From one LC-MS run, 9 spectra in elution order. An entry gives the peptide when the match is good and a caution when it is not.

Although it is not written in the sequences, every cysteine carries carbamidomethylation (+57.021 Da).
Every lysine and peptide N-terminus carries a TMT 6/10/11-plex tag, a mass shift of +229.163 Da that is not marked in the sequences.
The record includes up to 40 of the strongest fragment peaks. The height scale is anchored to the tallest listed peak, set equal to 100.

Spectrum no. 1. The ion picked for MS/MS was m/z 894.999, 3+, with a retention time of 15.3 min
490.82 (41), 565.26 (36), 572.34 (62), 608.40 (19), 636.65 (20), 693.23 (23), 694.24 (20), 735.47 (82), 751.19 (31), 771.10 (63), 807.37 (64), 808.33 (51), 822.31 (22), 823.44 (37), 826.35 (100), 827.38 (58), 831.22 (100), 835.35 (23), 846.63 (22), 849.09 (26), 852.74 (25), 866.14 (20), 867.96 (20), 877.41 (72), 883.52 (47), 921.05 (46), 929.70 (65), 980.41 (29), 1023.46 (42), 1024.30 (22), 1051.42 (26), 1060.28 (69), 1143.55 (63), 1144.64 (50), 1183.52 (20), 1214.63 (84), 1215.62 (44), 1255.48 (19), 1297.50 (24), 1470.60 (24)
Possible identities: {"CECM[Oxidation]PGYAGDNCSENQDDCR": "99%"}
Share of listed intensity explained: 64% | Protein's organism: Homo sapiens
Peak assignments:
* 565.26 = y4
* 693.23 = y5
* 735.47 = y12^2
* 751.19 = b11^2
* 771.10 = y13^2
* 807.37 = y6
* 826.35 = b4
* 827.38 = b4 iso1
* 831.22 = b12^2
* 852.74 = y14^2
* 929.70 = y16^2
* 980.41 = b6
* 1023.46 = y8
* 1024.30 = y8 iso1
* 1060.28 = b16^2
* 1143.55 = b7
* 1144.64 = b7 iso1
* 1183.52 = y9
* 1214.63 = b8
* 1215.62 = b8 iso1
* 1297.50 = y10

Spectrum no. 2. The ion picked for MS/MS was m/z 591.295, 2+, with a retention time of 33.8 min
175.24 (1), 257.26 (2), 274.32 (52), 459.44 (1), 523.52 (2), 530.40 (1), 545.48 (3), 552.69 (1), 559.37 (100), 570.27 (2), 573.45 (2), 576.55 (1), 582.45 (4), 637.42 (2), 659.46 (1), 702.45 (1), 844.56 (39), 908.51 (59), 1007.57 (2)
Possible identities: {"WETM[Oxidation]DVR": "99%"}
Share of listed intensity explained: 44%
Peak assignments:
* 175.24 = y1
* 274.32 = y2
* 545.48 = b2
* 582.45 = precursor-18^2
* 908.51 = b5
* 1007.57 = b6

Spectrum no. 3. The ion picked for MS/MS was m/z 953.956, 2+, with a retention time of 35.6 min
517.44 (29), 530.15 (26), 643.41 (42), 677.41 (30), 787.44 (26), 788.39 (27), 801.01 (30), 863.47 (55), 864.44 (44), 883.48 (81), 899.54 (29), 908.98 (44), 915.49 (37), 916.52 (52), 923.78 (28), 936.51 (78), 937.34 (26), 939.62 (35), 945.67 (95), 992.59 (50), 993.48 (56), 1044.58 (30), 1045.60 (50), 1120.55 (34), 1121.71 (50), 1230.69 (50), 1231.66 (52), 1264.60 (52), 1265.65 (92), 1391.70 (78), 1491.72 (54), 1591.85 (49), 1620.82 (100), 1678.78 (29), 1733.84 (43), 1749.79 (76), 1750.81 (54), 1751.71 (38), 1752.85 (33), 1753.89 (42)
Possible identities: {"SSLCGEEQGSPEELR": "90%"}
Share of listed intensity explained: 23% | Protein's organism: Homo sapiens
Peak assignments:
* 517.44 = b3
* 643.41 = y5
* 677.41 = b4
* 787.44 = y7
* 863.47 = b6
* 915.49 = y8
* 992.59 = b7
* 1044.58 = y9
* 1120.55 = b8
* 1230.69 = y11
* 1264.60 = b10

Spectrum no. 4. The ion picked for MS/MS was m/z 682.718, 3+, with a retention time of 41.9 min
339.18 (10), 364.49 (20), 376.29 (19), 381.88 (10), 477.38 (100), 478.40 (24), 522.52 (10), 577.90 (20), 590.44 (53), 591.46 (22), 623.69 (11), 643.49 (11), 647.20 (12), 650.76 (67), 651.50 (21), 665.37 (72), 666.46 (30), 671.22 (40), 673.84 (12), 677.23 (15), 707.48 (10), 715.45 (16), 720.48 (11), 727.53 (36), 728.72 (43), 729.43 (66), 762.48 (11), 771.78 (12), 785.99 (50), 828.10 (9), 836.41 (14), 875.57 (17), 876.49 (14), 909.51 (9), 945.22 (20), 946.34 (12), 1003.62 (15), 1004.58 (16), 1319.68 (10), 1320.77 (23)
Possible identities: {"YGSQPLQSTQHITK": "99%"}
Share of listed intensity explained: 53% | Protein's organism: Homo sapiens
Peak assignments:
* 364.49 = y4^2
* 376.29 = y1
* 381.88 = b5^2
* 477.38 = y2
* 478.40 = y2 iso1
* 522.52 = y7^2
* 590.44 = y3
* 591.46 = y3 iso1
* 651.50 = b10-18^2
* 665.37 = b4
* 666.46 = b4 iso1
* 727.53 = y4
* 728.72 = b11^2
* 762.48 = b5
* 836.41 = b13^2
* 875.57 = b6
* 1003.62 = b7
* 1319.68 = b10

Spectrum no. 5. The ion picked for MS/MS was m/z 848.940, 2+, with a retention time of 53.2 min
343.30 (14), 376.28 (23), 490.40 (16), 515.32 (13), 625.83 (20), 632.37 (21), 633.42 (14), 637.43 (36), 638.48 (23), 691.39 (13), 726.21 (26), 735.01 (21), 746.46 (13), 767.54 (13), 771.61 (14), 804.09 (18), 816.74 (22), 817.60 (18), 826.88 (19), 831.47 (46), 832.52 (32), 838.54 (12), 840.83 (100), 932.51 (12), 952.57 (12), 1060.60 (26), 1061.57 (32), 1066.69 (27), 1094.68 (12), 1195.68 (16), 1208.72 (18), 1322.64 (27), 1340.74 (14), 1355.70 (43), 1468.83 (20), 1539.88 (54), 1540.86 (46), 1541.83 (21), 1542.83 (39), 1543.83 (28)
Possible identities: {"LCENNAEFNK": "99%"}
Share of listed intensity explained: 25% | Protein's organism: Homo sapiens
Peak assignments:
* 343.30 = b1
* 376.28 = y1
* 490.40 = y2
* 632.37 = b3
* 637.43 = y3
* 746.46 = b4
* 840.83 = precursor-17^2
* 1060.60 = b7

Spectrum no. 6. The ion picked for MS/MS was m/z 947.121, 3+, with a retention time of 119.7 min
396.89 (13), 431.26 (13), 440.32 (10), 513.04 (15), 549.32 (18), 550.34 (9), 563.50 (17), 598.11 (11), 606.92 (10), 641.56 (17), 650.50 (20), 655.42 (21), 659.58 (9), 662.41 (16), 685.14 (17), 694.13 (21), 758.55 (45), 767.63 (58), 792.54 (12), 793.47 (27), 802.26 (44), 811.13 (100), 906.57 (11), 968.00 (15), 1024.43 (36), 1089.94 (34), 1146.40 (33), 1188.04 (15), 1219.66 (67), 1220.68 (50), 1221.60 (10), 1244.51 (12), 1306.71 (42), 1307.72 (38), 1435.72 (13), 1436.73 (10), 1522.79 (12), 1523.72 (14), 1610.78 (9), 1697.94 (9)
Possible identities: {"EAGPAHSYTSSSESPSELMLTLCR": "90%"}
Share of listed intensity explained: 81% | Protein's organism: Homo sapiens
Peak assignments:
* 396.89 = b6^2
* 431.26 = y3-17
* 440.32 = b7^2
* 549.32 = y4
* 550.34 = y4 iso1
* 563.50 = b9-18^2
* 650.50 = b11-18^2
* 655.42 = b5
* 659.58 = b11^2
* 662.41 = y5
* 694.13 = b12-18^2
* 758.55 = b13-18^2
* 767.63 = b13^2
* 792.54 = b6
* 793.47 = y6
* 811.13 = b14^2
* 906.57 = y7
* 1024.43 = y18^2 or b18^2
* 1089.94 = b19^2
* 1146.40 = b20^2
* 1219.66 = y10
* 1220.68 = y10 iso1
* 1306.71 = y11
* 1307.72 = y11 iso1
* 1435.72 = y12
* 1436.73 = y12 iso1
* 1522.79 = y13
* 1523.72 = y13 iso1

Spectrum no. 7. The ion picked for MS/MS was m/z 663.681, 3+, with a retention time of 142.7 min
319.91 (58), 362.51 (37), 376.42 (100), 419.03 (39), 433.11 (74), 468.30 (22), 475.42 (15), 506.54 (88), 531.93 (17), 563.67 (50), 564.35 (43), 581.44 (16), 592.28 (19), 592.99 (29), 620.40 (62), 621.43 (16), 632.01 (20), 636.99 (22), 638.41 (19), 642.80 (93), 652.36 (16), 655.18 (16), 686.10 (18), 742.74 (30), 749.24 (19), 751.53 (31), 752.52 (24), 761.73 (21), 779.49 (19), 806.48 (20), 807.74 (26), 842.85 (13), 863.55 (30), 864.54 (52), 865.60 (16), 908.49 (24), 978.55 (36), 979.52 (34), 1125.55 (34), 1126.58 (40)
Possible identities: {"THLGLIM[Oxidation]DGWNSMIR": "99%"}
Share of listed intensity explained: 64% | Protein's organism: Homo sapiens
Peak assignments:
* 319.91 = b4^2
* 376.42 = b5^2
* 419.03 = y3
* 433.11 = b6^2
* 468.30 = b2
* 506.54 = b7^2 or y4
* 563.67 = y9^2 or b8^2
* 581.44 = b3
* 592.28 = b9^2
* 620.40 = y5
* 621.43 = y5 iso1
* 638.41 = b4
* 742.74 = b11^2
* 751.53 = b5
* 761.73 = y13^2
* 806.48 = y6
* 863.55 = y7
* 864.54 = b6
* 865.60 = b6 iso1
* 978.55 = y8
* 1125.55 = y9
* 1126.58 = b8

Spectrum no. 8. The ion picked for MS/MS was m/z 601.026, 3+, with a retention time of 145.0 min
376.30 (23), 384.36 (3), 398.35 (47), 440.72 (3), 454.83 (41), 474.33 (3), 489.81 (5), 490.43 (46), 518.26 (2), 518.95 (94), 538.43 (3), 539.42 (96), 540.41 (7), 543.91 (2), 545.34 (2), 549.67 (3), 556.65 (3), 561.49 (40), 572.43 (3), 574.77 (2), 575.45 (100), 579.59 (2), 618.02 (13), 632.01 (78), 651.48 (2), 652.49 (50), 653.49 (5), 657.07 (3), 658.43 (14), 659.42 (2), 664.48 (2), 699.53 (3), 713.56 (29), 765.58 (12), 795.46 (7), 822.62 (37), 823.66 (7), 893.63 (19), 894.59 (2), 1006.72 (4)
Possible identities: {"EDAIHLAGLIYK": "99%"}
Share of listed intensity explained: 89% | Protein's organism: Homo sapiens
Peak assignments:
* 376.30 = y1
* 398.35 = b5^2
* 454.83 = b6^2
* 474.33 = b2
* 490.43 = b7^2
* 518.95 = b8^2
* 539.42 = y2
* 540.41 = y2 iso1
* 545.34 = b3
* 572.43 = y8^2
* 575.45 = b9^2
* 632.01 = b10^2
* 652.49 = y3
* 653.49 = y3 iso1
* 658.43 = b4
* 659.42 = b4 iso1
* 664.48 = y10^2
* 713.56 = b11^2
* 765.58 = y4
* 795.46 = b5
* 822.62 = y5
* 823.66 = y5 iso1
* 893.63 = y6
* 894.59 = y6 iso1
* 1006.72 = y7

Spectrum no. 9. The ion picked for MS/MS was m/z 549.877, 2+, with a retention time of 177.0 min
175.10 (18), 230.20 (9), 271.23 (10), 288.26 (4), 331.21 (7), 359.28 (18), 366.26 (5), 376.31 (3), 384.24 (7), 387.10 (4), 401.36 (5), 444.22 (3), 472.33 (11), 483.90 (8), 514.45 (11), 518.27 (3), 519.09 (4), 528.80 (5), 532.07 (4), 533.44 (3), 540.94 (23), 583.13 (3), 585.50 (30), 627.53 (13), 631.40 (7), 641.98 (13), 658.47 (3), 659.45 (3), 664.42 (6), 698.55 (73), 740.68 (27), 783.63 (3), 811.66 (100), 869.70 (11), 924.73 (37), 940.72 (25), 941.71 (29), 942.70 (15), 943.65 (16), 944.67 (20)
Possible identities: {"ELLLLIR": "55%", "EILILLR": "20%", "ELLLLLR": "20%"}
These differ only by I and L, which have the same mass.
Peak assignments, taking the likeliest candidate:
* 175.10 = y1
* 271.23 = y2-17
* 288.26 = y2
* 331.21 = a1
* 359.28 = b1
* 384.24 = y3-17
* 401.36 = y3
* 472.33 = b2
* 514.45 = y4
* 540.94 = precursor-18^2
* 585.50 = b3
* 627.53 = y5
* 698.55 = b4
* 740.68 = y6
* 783.63 = a5
* 811.66 = b5
* 924.73 = b6

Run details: This sample is of Homo sapiens origin. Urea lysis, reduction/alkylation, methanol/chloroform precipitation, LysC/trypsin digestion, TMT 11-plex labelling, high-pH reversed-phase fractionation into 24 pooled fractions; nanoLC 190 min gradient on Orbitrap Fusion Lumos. Sample details: run type: fraction series; strain: Jurkat; material: cells; health: T-cell acute lymphoblastic leukemia cell line; time: 4 hours; tmt channels: vehicle (DMSO) x3, ALV1 1 µM, ALV2 1 µM; fraction: 11. The proteins underwent trypsin digestion. MS/MS on Orbitrap Fusion Lumos, fragmentation by CID. Fragment m/z values are accurate only to about 0.5.